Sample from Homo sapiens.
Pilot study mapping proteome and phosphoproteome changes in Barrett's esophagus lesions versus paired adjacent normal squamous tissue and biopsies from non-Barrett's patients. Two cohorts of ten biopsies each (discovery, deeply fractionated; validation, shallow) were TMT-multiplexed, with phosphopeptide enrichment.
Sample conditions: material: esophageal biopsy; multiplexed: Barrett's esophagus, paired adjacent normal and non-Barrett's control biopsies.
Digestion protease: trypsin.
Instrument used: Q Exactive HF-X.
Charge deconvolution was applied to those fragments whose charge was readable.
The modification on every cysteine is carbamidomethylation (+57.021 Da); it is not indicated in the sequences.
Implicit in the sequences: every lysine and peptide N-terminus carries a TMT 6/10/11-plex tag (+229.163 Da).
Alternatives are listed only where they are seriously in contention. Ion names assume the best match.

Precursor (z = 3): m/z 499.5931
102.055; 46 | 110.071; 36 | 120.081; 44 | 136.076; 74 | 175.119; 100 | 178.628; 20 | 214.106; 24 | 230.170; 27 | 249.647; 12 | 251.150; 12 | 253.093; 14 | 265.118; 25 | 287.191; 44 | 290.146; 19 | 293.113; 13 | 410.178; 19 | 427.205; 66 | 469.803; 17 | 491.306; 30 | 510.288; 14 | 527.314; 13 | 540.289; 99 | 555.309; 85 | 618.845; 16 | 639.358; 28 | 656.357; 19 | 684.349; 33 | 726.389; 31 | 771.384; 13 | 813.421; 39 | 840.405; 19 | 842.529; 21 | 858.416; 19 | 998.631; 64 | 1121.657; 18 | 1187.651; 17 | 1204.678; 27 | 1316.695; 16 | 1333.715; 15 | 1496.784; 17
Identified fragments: 175.119 y1+ +R; 290.146 y2+ +D; 427.205 y3+ +H; 214.106 y3++; 540.289 y4+ +I; 639.358 y5+ +V; 726.389 y6+ +S; 813.421 y7+ +S; 287.191 b1+ +G; 555.309 b4+ +PNG; 684.349 b5+ +E; 771.384 b6+ +S; 858.416 b7+ +S; 410.178 y3-NH3+; 840.405 b7-H2O+; 527.314 a4+; 656.357 a5+; 251.150 internal IH; 253.093 internal HD; 102.055 immonium E; 110.071 immonium H; 230.170 intact tag
Match: GPNGESSVIHDR
ID confidence: high
Chemical formula: C59[13C]4H102N19[15N]O22
Mass error: -0.5 ppm
Explained intensity: 64%
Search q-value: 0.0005
Protein: Periplakin (PPL, O60437)
Residues: 1702-1713
Protein's organism: Homo sapiens